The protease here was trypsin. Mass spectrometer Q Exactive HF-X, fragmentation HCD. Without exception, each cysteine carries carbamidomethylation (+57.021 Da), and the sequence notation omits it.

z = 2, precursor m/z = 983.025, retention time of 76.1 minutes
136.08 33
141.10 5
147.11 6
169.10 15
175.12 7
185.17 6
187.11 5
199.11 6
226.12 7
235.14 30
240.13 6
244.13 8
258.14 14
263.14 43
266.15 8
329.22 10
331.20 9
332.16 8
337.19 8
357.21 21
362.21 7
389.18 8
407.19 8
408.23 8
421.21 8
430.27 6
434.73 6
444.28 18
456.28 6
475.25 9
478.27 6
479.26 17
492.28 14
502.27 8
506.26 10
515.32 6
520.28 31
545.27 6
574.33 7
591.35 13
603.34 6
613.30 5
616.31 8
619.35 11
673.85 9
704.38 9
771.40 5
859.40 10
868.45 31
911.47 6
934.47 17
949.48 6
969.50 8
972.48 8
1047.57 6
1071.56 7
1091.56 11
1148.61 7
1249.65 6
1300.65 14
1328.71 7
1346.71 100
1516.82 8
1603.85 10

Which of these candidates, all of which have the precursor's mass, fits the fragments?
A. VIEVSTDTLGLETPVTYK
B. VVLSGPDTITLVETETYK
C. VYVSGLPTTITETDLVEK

Answer: C
Counting the matched b and y ions gives 1 for A, 2 for B and 14 for C.

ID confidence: 0.99
Peak identities: 136.08 Y immonium | 147.11 y1 | 169.10 internal VS-H2O | 187.11 internal VS | 199.11 internal PT | 226.12 internal VSG-H2O | 235.14 a2 | 244.13 internal VSG | 258.14 y2-H2O | 263.14 b2 | 357.21 y3-H2O | 362.21 b3 | 407.19 internal YVSG | 506.26 b5 | 591.35 a6 | 603.34 y5 | 619.35 b6 | 673.85 y12^2+ | 704.38 y6 | 934.47 y8 | 1148.61 y10 | 1249.65 y11 | 1328.71 y12-H2O | 1346.71 y12 | 1516.82 y14 | 1603.85 y15